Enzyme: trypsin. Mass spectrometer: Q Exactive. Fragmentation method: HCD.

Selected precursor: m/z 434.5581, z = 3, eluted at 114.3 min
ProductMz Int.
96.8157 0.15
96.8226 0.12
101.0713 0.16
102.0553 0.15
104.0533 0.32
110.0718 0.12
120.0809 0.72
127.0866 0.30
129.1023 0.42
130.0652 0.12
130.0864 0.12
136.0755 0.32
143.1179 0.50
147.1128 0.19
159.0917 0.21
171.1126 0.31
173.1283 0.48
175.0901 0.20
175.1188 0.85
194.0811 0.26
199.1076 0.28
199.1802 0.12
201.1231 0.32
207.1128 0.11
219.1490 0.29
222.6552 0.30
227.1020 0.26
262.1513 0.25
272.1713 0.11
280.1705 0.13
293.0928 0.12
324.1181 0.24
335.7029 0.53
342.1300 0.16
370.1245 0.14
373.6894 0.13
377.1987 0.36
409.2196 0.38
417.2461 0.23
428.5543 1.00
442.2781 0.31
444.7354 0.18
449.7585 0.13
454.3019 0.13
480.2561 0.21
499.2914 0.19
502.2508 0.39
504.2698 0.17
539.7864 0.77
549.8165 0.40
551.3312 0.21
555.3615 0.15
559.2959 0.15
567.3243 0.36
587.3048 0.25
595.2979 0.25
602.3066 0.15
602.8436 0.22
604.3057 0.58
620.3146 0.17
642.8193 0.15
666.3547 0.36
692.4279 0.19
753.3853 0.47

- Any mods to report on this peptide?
  No, none.

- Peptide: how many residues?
  Length: 10 residues.

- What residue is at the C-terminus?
  That is arginine (R).

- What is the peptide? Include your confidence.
  1. QGLDRWELER (firm, 99%)

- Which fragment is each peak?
  175.12 is y1+, 417.25 is y3+, 444.74 is y6++, 502.25 is y7++, 587.30 is y9++, 101.07 is a1+, 428.55 is precursor-H2O+++, 102.06 is imm. E, 159.09 is imm. W